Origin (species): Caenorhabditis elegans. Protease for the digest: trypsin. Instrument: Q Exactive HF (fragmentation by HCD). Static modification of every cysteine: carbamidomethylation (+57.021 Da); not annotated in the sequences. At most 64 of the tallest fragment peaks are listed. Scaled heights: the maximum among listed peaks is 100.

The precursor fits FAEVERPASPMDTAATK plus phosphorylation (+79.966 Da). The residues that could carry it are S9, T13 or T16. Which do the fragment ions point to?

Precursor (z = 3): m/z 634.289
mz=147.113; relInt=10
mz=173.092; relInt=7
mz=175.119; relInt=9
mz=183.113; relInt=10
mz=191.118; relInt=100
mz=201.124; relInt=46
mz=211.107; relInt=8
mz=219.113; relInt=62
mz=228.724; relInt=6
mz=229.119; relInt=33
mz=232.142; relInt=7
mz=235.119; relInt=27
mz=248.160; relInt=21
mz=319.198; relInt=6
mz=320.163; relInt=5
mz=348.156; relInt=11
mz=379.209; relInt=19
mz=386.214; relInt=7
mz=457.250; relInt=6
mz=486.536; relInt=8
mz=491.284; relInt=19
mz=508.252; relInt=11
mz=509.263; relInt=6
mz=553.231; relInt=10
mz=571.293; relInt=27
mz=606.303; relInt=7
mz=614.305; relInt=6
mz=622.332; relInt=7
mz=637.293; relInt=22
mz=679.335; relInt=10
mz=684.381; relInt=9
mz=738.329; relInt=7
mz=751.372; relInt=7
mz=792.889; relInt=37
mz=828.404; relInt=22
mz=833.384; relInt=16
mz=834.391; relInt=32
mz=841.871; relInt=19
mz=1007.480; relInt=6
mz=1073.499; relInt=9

Assigned site S9: FAEVERPAS[+79.9663]PMDTAATK. The assignment to S9 agrees with y5 at 491.284 and y6 at 606.303, while the assignment to T13 does not. On the basis of y2 at 248.160, y5 at 491.284 and y6 at 606.303, the site that fits is S9, not T16.

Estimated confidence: 99%
Peak annotations: 147.11: y1, 248.16: y2, 319.20: y3, 491.28: y5, 606.30: y6, 841.87: y15^2+, 219.11: b2, 348.16: b3, 614.31: y12-H3PO4^2+, 792.89: y15-H3PO4^2+, 828.40: y16-H3PO4^2+, 191.12: a2, 320.16: a3, 173.09: int. TA, 201.12: int. EV-CO, 211.11: int. EV-H2O, 229.12: int. EV